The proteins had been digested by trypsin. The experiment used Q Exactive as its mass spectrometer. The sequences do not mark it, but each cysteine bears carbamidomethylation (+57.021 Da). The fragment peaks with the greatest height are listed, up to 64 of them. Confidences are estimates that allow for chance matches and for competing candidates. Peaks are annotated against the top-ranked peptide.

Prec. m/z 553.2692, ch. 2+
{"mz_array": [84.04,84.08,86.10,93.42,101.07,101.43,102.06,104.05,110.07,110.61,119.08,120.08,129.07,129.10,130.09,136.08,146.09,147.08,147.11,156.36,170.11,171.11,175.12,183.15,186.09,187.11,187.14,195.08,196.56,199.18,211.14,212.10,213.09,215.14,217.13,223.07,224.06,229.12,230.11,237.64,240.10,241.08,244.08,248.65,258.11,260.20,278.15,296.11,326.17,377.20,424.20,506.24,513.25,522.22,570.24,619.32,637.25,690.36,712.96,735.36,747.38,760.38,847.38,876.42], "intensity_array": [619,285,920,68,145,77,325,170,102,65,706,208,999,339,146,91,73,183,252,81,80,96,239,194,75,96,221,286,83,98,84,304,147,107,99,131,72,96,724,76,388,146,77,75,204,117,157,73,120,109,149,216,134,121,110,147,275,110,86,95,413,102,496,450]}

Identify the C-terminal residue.
Arginine (R).

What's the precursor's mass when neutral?
It is 1104.524 Da, since (m/z − 1.00728) × 2 gives that value.

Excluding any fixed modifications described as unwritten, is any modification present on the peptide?
No, nothing to report.

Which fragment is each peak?
175.12: y1 +R, 377.20: y3 +MA, 506.24: y4 +E, 619.32: y5 +L, 690.36: y6 +A, 747.38: y7 +G, 876.42: y8 +E, 230.11: b2 +TQ, 212.10: b2-H2O, 213.09: b2-NH3, 240.10: int EGA-H2O, 258.11: int EGA, 84.04: immonium E-H2O, 86.10: immonium L/I, 101.07: immonium Q, 102.06: immonium E, 104.05: immonium M

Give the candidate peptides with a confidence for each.
* TQEGALEMAR [99%]

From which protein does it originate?
Myg1 exonuclease (MYG1, A0A671Y9K1), residues 375 to 384.

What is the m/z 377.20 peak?
The signal at m/z 377.20 corresponds to y3, namely the last 3 residues (MAR), charge 1+.

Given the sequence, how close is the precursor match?
Error in ppm: +0.4 (calculated m/z 553.2690).

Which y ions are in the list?
y1, y3, y4, y5, y6, y7 and y8.